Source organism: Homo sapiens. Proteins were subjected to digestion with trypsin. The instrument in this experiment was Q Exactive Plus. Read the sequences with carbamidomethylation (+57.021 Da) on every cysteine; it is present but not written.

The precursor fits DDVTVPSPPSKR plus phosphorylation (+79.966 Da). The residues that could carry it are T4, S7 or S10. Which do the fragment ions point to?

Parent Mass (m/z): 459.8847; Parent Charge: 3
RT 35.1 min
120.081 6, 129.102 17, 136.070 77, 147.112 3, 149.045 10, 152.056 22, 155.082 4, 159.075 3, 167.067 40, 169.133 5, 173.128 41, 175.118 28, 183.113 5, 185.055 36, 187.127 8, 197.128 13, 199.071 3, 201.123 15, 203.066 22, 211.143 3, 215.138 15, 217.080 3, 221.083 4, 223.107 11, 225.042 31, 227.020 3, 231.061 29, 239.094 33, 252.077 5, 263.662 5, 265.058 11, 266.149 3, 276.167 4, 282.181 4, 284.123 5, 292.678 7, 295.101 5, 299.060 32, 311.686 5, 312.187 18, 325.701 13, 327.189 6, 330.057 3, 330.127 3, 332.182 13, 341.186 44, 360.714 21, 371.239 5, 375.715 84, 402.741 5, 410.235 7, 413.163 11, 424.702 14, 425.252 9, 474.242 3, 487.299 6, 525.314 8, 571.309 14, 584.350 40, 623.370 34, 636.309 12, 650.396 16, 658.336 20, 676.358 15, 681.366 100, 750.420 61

The peptide is DDVTVPS(ph)PPSKR; the site is S7. It is S7, and not T4, that fits y7++ at 424.702 and y8++ at 474.242. y5++ at 292.678, y4 at 487.299 and y5 at 584.350 can be explained by S7 but not by S10.

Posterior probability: 0.99
Marked peaks: {"y1": 175.118, "a2": 203.066, "b2": 231.061, "y5++": 292.678, "y6-H3PO4++": 327.189, "b3": 330.127, "y7-H3PO4++": 375.715, "b4-H2O": 413.163, "y7++": 424.702, "y8-H3PO4++": 425.252, "y8++": 474.242, "y4": 487.299, "y10-H3PO4++": 525.314, "y5": 584.350, "y7-H3PO4": 750.420}